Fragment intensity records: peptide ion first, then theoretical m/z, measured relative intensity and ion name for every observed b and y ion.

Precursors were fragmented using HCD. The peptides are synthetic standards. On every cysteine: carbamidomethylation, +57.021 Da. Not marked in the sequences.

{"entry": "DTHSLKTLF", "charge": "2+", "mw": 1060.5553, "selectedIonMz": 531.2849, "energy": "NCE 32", "peak_list": {"166.09": [100, "y1"], "217.08": [5, "b2"], "279.17": [21, "y2"], "354.14": [17, "b3"], "392.20": [10, "b7++"], "423.25": [55, "y7++"], "441.17": [18, "b4"], "448.75": [19, "b8++"], "473.77": [16, "y8++"], "508.31": [8, "y4"], "554.26": [11, "b5"], "621.40": [5, "y5"], "682.35": [16, "b6"], "708.43": [21, "y6"], "783.40": [23, "b7"], "845.49": [6, "y7"], "896.48": [11, "b8"]}}

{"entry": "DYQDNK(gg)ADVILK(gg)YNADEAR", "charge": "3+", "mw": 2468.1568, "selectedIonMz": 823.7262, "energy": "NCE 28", "peak_list": {"175.12": [11, "y1"], "246.16": [9, "y2"], "279.10": [10, "b2"], "375.20": [9, "y3"], "407.16": [5, "b3"], "490.23": [8, "y4"], "532.72": [4, "b8++"], "540.76": [25, "y8++"], "561.26": [21, "y5"], "582.25": [4, "b9++"], "597.30": [28, "y9++"], "653.84": [6, "y10++"], "675.31": [50, "y6"], "816.40": [5, "b12++"], "838.37": [100, "y7"], "878.36": [8, "b6"], "917.48": [6, "y14++"], "949.40": [7, "b7"], "974.50": [8, "y15++"], "1032.01": [17, "y16++"], "1064.43": [10, "b8"], "1080.51": [46, "y8"], "1163.50": [23, "b9"], "1193.59": [36, "y9"], "1276.58": [14, "b10"], "1306.68": [9, "y10"], "1389.66": [8, "b11"]}}

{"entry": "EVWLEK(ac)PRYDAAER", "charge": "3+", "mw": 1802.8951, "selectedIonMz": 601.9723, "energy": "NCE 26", "peak_list": {"175.12": [2, "y1"], "229.12": [7, "b2"], "415.20": [3, "b3"], "446.24": [5, "y4"], "489.24": [21, "y8++"], "574.30": [31, "y9++"], "638.82": [97, "y10++"], "695.36": [77, "y11++"], "788.40": [100, "y12++"], "837.93": [1, "y13++"]}}

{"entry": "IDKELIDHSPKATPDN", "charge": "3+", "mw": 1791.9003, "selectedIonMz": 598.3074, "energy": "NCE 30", "peak_list": {"133.06": [100, "y1"], "229.12": [40, "b2"], "248.09": [15, "y2"], "345.14": [100, "y3"], "357.21": [10, "b3"], "371.69": [2, "y7++"], "414.23": [3, "b7++"], "415.21": [3, "y8++"], "446.19": [12, "y4"], "482.76": [33, "b8++"], "483.74": [24, "y9++"], "486.26": [28, "b4"], "526.27": [42, "b9++"], "541.25": [6, "y10++"], "574.80": [2, "b10++"], "599.34": [29, "b5"], "638.85": [9, "b11++"], "645.32": [7, "y6"], "654.33": [14, "y12++"], "674.37": [13, "b12++"], "712.42": [11, "b6"], "718.85": [27, "y13++"], "724.89": [62, "b13++"], "742.37": [62, "y7"], "773.42": [5, "b14++"], "782.90": [50, "y14++"], "827.45": [21, "b7"], "829.41": [28, "y8"], "830.93": [62, "b15++"], "840.42": [67, "y15++"], "964.51": [6, "b8"], "966.46": [8, "y9"], "1051.54": [5, "b9"], "1081.49": [5, "y10"], "1194.57": [2, "y11"]}}

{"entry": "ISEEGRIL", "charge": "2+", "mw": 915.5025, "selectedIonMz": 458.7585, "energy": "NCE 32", "peak_list": {"132.10": [4, "y1"], "201.12": [9, "b2"], "245.19": [1, "y2"], "393.21": [1, "b7++"], "401.29": [1, "y3"], "402.22": [4, "y7++"], "458.31": [33, "y4"], "587.35": [25, "y5"], "672.33": [4, "b6"], "716.39": [43, "y6"], "785.42": [7, "b7"], "803.43": [100, "y7"]}}

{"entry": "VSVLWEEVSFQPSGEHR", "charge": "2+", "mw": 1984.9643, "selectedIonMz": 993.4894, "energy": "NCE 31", "peak_list": {"175.12": [12, "y1"], "187.11": [9, "b2"], "286.18": [24, "b3"], "312.18": [17, "y2"], "399.26": [17, "b4"], "498.24": [7, "y4"], "682.33": [100, "y6"], "701.32": [1, "y12++"], "714.38": [8, "b6"], "794.36": [13, "y13++"], "810.39": [32, "y7"], "843.42": [14, "b7"], "850.90": [9, "y14++"], "900.44": [3, "y15++"], "942.49": [6, "b8"], "943.96": [1, "y16++"], "957.45": [29, "y8"], "1044.49": [85, "y9"], "1143.55": [38, "y10"], "1272.60": [36, "y11"], "1401.64": [42, "y12"], "1587.72": [22, "y13"], "1700.80": [1, "y14"]}}

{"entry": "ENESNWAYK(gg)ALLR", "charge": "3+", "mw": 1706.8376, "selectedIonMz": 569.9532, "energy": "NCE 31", "peak_list": {"175.12": [20, "y1"], "244.09": [8, "b2"], "288.20": [22, "y2"], "357.73": [40, "y5++"], "373.14": [2, "b3"], "401.29": [35, "y3"], "439.27": [57, "y6++"], "472.32": [100, "y4"], "474.78": [15, "y7++"], "567.82": [17, "y8++"], "574.21": [2, "b5"], "624.85": [5, "y9++"], "668.36": [11, "y10++"], "714.46": [37, "y5"], "732.88": [6, "y11++"], "760.29": [2, "b6"], "831.33": [1, "b7"], "877.53": [45, "y6"], "948.56": [35, "y7"], "1134.64": [6, "y8"]}}